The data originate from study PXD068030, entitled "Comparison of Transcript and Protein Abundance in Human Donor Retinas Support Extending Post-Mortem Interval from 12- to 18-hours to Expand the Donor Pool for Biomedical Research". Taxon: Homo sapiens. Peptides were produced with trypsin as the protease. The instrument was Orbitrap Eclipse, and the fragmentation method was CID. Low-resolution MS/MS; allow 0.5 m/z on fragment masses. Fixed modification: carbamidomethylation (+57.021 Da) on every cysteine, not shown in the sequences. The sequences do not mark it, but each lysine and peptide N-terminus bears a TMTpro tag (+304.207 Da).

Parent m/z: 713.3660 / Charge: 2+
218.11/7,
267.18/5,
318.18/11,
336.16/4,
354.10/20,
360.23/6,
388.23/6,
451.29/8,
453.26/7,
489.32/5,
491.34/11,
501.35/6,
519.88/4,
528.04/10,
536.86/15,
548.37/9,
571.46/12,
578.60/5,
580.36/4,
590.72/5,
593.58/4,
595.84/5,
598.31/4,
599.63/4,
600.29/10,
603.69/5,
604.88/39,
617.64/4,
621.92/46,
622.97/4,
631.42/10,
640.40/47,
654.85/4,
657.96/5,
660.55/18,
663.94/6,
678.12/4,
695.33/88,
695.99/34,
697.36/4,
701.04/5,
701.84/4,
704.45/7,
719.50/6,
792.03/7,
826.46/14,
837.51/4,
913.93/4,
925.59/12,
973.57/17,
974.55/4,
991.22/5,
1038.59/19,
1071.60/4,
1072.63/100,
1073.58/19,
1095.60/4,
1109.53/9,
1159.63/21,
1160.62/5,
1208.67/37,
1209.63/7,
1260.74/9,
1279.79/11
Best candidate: AISSYFVSTM(+15.99) (near certain)
Elemental formula: C58[13C]7H101N11[15N]2O20S; Precursor mass error: -0.5 ppm; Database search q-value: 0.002; Order not fixed by the main ion series: A1-I2, S3-Y5
Explained peaks: [(267.18, "y2"), (336.16, "y3-H2O"), (354.10, "y3"), (453.26, "y4"), (489.32, "b2"), (548.37, "a3"), (600.29, "y5"), (704.45, "prec-H2O^2"), (826.46, "b5"), (973.57, "b6"), (974.55, "b6+i"), (1072.63, "b7"), (1073.58, "b7+i"), (1159.63, "b8"), (1160.62, "b8+i"), (1260.74, "b9")]